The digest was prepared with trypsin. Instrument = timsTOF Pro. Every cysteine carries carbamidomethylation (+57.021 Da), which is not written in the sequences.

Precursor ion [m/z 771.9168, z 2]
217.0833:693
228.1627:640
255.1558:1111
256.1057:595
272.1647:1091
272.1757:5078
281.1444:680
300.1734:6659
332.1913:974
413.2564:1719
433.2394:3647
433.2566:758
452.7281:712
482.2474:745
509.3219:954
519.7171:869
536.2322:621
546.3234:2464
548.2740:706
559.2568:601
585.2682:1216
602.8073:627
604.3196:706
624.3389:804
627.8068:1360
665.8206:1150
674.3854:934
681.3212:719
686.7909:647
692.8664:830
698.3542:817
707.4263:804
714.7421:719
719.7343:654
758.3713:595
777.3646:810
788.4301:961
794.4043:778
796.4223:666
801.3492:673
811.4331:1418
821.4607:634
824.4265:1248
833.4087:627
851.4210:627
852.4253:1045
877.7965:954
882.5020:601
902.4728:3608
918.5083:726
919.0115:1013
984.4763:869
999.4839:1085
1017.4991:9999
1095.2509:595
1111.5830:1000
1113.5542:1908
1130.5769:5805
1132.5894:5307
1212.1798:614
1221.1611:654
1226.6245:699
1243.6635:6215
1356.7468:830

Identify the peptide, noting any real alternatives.
WLILDNNQITNAK
Confidence: high

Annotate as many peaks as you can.
272.18	a2
300.17	b2
332.19	y3
413.26	b3
433.24	y4
546.32	y5
674.39	y6
788.43	y7
852.43	b7-NH3
902.47	y8
999.48	y9-H2O
1017.50	y9
1113.55	y10-NH3
1130.58	y10
1226.62	y11-NH3
1243.66	y11
1356.75	y12